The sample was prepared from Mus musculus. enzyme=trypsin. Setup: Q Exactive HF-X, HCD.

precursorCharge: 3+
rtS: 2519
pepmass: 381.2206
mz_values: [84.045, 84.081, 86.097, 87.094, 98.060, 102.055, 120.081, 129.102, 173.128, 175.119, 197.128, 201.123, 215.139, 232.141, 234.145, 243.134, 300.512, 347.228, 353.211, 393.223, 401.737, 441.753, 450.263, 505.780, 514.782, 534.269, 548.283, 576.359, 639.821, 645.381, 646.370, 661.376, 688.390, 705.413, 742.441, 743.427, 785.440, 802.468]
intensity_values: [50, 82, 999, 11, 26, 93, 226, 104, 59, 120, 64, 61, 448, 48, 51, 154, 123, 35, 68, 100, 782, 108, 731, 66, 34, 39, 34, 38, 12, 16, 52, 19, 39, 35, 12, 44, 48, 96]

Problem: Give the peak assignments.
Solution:
175.119	y1
232.141	y2
705.413	y6
353.211	y6(2+)
802.468	y7
401.737	y7(2+)
450.263	y8(2+)
300.512	y8(3+)
514.782	y9(2+)
243.134	b2
688.390	y6-17
785.440	y7-17
393.223	y7-17(2+)
441.753	y8-17(2+)
505.780	y9-18(2+)
215.139	a2
84.045	immonium E-18
86.097	immonium L/I
102.055	immonium E
120.081	immonium F

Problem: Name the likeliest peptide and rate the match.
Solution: IEPPGLFRGR, 99%